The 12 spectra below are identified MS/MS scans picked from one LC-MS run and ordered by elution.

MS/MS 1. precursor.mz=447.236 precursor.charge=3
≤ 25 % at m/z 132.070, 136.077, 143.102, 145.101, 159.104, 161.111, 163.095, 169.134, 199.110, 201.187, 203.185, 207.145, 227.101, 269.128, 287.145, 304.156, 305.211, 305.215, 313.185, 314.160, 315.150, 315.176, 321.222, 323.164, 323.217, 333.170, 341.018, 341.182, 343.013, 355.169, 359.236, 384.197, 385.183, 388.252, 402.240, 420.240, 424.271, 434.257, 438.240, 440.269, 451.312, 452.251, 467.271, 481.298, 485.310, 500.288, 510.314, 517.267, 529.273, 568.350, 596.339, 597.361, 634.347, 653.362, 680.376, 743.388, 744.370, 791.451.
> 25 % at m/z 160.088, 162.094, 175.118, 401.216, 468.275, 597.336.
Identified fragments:
y1 +R: 175.118
y2 +E: 304.156
y3 +P: 401.216
y4 +V: 500.288
y5 +P: 597.336
y6 +M[Oxidation]: 744.370
b1 +[iTRAQ8plex]-Y: 468.275
b2 +Q: 596.339
y6-CH4SO: 680.376
a2: 568.350
immonium Y: 136.077
tag ion: 305.211
Interpretation: [iTRAQ8plex]-YQM[Oxidation]PVPER
Chance of being right: 99%
Calculated mass: 1338.6909 Da
Explained intensity: 31%
Cleavages seen: 7 of 7
Order taken from the database: none

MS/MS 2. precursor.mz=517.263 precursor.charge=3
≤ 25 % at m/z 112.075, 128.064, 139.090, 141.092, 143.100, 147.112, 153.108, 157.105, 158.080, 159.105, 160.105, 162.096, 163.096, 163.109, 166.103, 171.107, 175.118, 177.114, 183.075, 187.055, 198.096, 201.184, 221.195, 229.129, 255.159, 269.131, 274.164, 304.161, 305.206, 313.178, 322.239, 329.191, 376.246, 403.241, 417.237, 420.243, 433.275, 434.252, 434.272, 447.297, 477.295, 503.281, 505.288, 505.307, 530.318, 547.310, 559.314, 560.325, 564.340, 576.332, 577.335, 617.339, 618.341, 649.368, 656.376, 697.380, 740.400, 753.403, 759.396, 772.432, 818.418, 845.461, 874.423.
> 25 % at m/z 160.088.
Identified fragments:
y1 +R: 175.118
y2 +E: 304.161
y6: 759.396
y7 +D: 874.423
b1 +[iTRAQ8plex]-Q: 433.275
Interpretation: [iTRAQ8plex]-QEGGDNDLIER
Chance of being right: 90%
Calculated mass: 1548.7687 Da
Explained intensity: 7%
Cleavages seen: 5 of 10
Order taken from the database: E2-G4, N6-I9

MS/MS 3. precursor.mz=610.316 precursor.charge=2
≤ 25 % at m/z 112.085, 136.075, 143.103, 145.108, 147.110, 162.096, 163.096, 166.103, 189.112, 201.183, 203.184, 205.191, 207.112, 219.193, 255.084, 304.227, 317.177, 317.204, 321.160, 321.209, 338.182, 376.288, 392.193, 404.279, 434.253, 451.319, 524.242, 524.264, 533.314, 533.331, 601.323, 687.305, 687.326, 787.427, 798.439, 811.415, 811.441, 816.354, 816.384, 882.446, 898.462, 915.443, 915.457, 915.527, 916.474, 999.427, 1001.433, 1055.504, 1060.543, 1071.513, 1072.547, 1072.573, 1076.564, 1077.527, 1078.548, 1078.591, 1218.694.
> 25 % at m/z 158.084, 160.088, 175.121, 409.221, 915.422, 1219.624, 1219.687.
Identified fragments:
y1 +R: 175.121
y2 +Y: 338.182
y3 +A: 409.221
y4 +D: 524.242
y5 +Y: 687.305
y6 +E: 816.354
b1 +[iTRAQ8plex]-V: 404.279
b2 +E: 533.331
b4 +YD: 811.415
b5 +A: 882.446
y2-NH3: 321.160
y3-NH3: 392.193
a1: 376.288
parent-H2O++: 601.323
parent: 1219.624
immonium Y: 136.075
Interpretation: [iTRAQ8plex]-VEYDAYR
Chance of being right: 99%
Calculated mass: 1218.6188 Da
Explained intensity: 34%
Cleavages seen: 6 of 6
Order taken from the database: none

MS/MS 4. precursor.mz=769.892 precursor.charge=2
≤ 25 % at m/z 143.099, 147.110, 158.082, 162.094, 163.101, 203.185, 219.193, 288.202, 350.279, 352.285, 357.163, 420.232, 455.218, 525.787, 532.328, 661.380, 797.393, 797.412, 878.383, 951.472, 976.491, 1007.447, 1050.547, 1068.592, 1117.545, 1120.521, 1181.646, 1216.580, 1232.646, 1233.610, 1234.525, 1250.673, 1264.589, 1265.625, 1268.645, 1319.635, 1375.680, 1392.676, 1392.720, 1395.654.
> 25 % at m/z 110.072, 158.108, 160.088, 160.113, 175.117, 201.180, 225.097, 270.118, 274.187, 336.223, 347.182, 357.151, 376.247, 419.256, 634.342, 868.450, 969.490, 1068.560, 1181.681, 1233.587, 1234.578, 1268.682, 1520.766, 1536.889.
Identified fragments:
y1 +R: 175.117
y2 +V: 274.187
y8: 1007.447
y9 +I: 1120.521
b1 +[iTRAQ8plex]-N: 419.256
b3 +IE: 661.380
Interpretation: [iTRAQ8plex]-NIEMTQEDVR
Chance of being right: 90%
Calculated mass: 1537.7713 Da
Explained intensity: 12%
Cleavages seen: 5 of 9
Order taken from the database: M4-D8

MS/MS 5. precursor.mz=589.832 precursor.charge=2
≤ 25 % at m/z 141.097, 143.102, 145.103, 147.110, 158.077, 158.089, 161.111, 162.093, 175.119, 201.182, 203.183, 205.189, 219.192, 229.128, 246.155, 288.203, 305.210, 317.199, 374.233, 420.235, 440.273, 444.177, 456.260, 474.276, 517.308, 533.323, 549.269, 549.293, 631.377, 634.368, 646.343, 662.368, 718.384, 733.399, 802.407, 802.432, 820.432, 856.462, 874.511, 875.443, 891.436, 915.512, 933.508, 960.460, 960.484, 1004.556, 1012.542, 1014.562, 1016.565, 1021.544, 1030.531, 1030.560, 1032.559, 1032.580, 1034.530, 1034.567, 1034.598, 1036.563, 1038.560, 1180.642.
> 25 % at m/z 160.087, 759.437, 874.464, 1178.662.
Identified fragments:
y1 +R: 175.119
y2 +A: 246.155
y5 +ASI: 517.308
y6 +E: 646.343
y7 +L: 759.437
b1 +[iTRAQ8plex]-D: 420.235
b2 +L: 533.323
b3 +E: 662.368
b4 +A: 733.399
b5 +S: 820.432
b6 +I: 933.508
b7 +A: 1004.556
y1-NH3: 158.089
y2-NH3: 229.128
b5-H2O: 802.432
b6-H2O: 915.512
a3: 634.368
parent: 1178.662
tag ion: 305.210
Interpretation: [iTRAQ8plex]-DLEASIAR
Chance of being right: 99%
Calculated mass: 1177.6610 Da
Explained intensity: 51%
Cleavages seen: 7 of 7
Order taken from the database: none

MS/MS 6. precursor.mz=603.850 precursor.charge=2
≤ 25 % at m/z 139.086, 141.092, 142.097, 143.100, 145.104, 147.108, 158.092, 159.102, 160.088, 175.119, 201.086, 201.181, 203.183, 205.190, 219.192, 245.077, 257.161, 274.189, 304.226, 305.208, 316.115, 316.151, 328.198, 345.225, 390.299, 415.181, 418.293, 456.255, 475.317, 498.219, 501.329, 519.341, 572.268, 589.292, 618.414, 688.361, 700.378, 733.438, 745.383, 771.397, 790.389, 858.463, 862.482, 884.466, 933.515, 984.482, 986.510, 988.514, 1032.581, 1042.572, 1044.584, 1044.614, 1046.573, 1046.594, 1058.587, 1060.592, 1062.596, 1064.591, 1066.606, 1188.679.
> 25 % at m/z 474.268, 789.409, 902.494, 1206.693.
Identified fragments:
y1 +R: 175.119
y2 +V: 274.189
y3 +A: 345.225
y4 +E: 474.268
y5 +D: 589.292
y6 +V: 688.361
y7 +T: 789.409
b1 +[iTRAQ8plex]-L: 418.293
b2 +T: 519.341
b3 +V: 618.414
b4 +D: 733.438
b5 +E: 862.482
b6 +A: 933.515
b7 +V: 1032.581
y1-NH3: 158.092
y2-NH3: 257.161
y3-NH3: 328.198
y4-H2O: 456.255
y5-NH3: 572.268
y7-H2O: 771.397
b2-H2O: 501.329
a1: 390.299
parent: 1206.693
EA internal: 201.086
DE internal: 245.077
DEA internal: 316.115
TVD internal: 316.151
VDEA internal: 415.181
Interpretation: [iTRAQ8plex]-LTVDEAVR
Chance of being right: 99%
Calculated mass: 1205.6923 Da
Explained intensity: 60%
Cleavages seen: 7 of 7
Order taken from the database: none

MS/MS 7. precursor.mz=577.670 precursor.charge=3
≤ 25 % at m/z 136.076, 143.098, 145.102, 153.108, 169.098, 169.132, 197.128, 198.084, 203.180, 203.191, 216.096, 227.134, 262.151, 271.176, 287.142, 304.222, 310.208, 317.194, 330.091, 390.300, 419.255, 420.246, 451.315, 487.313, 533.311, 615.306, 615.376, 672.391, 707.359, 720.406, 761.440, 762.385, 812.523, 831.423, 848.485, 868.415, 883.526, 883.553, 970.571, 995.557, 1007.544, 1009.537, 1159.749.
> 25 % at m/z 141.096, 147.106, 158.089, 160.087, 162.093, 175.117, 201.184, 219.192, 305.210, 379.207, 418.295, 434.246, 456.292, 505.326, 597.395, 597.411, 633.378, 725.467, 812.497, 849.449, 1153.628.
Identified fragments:
y1 +R: 175.117
y5: 597.411
y7 +GA: 725.467
y8 +S: 812.497
y9 +A: 883.526
y10 +S: 970.571
b1 +[iTRAQ8plex]-L: 418.295
b2 +S: 505.326
b3 +Q: 633.378
b4 +Q: 761.440
b5 +S: 848.485
y2-NH3: 271.176
b2-H2O: 487.313
b3-H2O: 615.376
a1: 390.300
ASG internal: 216.096
tag ion: 305.210
Interpretation: [iTRAQ8plex]-LSQQSASGAPVLLR
Chance of being right: 99%
Calculated mass: 1729.9993 Da
Explained intensity: 35%
Cleavages seen: 9 of 13
Order taken from the database: G8-A9, P10-L13

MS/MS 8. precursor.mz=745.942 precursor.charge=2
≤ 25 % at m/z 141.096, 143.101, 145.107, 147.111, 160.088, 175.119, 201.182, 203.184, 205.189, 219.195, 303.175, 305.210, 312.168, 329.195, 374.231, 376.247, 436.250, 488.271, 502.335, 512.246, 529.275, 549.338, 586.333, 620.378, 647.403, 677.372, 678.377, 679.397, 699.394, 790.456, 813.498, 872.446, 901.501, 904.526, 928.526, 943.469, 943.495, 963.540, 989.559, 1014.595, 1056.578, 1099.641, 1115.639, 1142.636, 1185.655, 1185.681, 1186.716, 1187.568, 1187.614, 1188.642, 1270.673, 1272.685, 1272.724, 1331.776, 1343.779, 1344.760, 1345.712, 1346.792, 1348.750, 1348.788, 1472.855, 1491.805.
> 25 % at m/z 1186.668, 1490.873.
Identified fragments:
y1 +R: 175.119
y4 +TLI: 502.335
y8: 901.501
y9 +L: 1014.595
y10 +T: 1115.639
b1 +[iTRAQ8plex]-A: 376.247
b4 +TLG: 647.403
b7 +IND: 989.559
b9-H2O: 1185.681
b9-NH3: 1186.668
tag ion: 305.210
Interpretation: [iTRAQ8plex]-ATLGINDTLIR
Chance of being right: 99%
Calculated mass: 1489.8771 Da
Explained intensity: 23%
Cleavages seen: 6 of 10
Order taken from the database: I5-D7, T8-I10
Looks chimeric with: [iTRAQ8plex]-SGIDILVGTPGR/2 at m/z 744.94, with y3 329.195, y6 586.333, b4 677.372, b5 790.456

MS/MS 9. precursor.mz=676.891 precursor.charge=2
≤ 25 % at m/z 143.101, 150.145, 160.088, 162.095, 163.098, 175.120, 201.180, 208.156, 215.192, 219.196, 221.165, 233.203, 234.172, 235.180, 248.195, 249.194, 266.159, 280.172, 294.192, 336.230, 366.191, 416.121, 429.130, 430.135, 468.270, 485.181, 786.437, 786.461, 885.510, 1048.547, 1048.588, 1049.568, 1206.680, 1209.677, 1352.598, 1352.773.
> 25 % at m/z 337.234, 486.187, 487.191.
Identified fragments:
y1 +R: 175.120
y7: 786.437
y8 +V: 885.510
b1 +[iTRAQ8plex]-Y: 468.270
Interpretation: [iTRAQ8plex]-YVQELAAVR
Chance of being right: 90%
Calculated mass: 1351.7767 Da
Explained intensity: 2%
Cleavages seen: 3 of 8
Order taken from the database: Q3-V8

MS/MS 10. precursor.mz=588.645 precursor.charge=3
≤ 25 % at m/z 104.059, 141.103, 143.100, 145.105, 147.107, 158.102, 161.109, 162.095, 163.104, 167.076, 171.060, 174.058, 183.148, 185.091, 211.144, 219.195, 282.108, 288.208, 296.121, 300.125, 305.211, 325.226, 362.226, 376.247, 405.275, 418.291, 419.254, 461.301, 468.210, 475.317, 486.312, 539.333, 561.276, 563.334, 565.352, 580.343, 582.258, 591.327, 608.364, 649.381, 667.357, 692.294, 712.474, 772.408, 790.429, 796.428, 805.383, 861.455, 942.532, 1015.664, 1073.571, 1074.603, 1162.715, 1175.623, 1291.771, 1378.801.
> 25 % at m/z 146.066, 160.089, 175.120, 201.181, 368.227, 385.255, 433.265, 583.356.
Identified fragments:
y1 +R: 175.120
y2 +L: 288.208
y3 +P: 385.255
y4 +T: 486.312
y5 +P: 583.356
y6 +K[iTRAQ8plex]: 1015.664
y7 +F: 1162.715
y8 +E: 1291.771
y9 +S: 1378.801
b1 +[Acetyl]-M: 174.058
y3-NH3: 368.227
y5-H2O: 565.352
a1: 146.066
tag ion: 305.211
Interpretation: [Acetyl]-MDPSEFK[iTRAQ8plex]PTPLR
Chance of being right: 99%
Calculated mass: 1762.9231 Da
Explained intensity: 33%
Cleavages seen: 10 of 11
Order taken from the database: D2-P3

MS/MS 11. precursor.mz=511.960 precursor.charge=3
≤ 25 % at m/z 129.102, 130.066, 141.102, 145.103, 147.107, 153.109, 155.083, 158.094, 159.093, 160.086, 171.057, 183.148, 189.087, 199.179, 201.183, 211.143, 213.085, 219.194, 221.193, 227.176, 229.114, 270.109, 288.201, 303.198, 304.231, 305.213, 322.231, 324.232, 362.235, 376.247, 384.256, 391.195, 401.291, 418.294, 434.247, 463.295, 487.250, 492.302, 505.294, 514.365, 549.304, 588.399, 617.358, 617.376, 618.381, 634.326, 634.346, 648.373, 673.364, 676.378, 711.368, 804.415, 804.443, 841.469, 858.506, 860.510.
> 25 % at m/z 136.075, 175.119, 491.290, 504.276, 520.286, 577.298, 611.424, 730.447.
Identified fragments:
y1 +R: 175.119
y2 +I: 288.201
y3 +L: 401.291
y4 +I: 514.365
y5 +P: 611.424
b1 +[iTRAQ8plex]-W: 491.290
b3 +YG: 711.368
y1-NH3: 158.094
y3-NH3: 384.256
a1: 463.295
GPD internal: 270.109
immonium Y: 136.075
immonium W: 159.093
tag ion: 305.213
Interpretation: [iTRAQ8plex]-WYGPDPILIR
Chance of being right: 99%
Calculated mass: 1532.8658 Da
Explained intensity: 34%
Cleavages seen: 7 of 9
Order taken from the database: Y2-G3, P4-D5

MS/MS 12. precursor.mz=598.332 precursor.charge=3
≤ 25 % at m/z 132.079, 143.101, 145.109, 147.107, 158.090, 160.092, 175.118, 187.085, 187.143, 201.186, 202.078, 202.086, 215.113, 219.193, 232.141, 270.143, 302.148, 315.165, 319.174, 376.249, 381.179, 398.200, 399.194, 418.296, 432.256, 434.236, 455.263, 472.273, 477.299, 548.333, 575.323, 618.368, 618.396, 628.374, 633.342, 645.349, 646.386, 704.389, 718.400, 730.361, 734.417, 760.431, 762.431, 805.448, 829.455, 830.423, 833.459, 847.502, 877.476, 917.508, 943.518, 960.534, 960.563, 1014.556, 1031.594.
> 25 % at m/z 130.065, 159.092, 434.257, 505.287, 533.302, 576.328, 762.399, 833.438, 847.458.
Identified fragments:
y1 +R: 175.118
y2 +G: 232.141
y3 +S: 319.174
y3++: 160.092
y4 +I: 432.256
y5 +T: 533.302
y6 +L: 646.386
y7 +N: 760.431
y8 +S: 847.458
y9 +I: 960.534
y10 +A: 1031.594
b1 +[iTRAQ8plex]-E: 434.257
b2 +A: 505.287
b3 +A: 576.328
b4 +W: 762.399
b5 +A: 833.438
y1-NH3: 158.090
y2-NH3: 215.113
y3-NH3: 302.148
y6-H2O: 628.374
y8-H2O: 829.455
y8-NH3: 830.423
y9-NH3: 943.518
y10-NH3: 1014.556
a2: 477.299
a3: 548.333
a4: 734.417
a5: 805.448
ISN internal: 315.165
immonium W: 159.092
Interpretation: [iTRAQ8plex]-EAAWAISNLTISGR
Chance of being right: 99%
Calculated mass: 1791.9786 Da
Explained intensity: 70%
Cleavages seen: 13 of 13
Order taken from the database: none

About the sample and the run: Taxonomy: Mus musculus. Cell pellets after 24 h inhibitor or DMSO treatment; tryptic digestion, iTRAQ 8-plex labelling, peptide fractionation, LC-MS/MS on TripleTOF 5600, quantification with ProteinPilot. Sample details: material: cultured fibroblast cells; time: 24 h treatment; medium: DMEM with 10% fetal bovine serum; mixed in run: normal NIH-3T3 and Ras-transformed NIH-3T3 cells treated with vehicle (DMSO), geldanamycin, PU-H71 or pochoxime A. Protein cleavage by trypsin. Instrument used: TripleTOF 5600.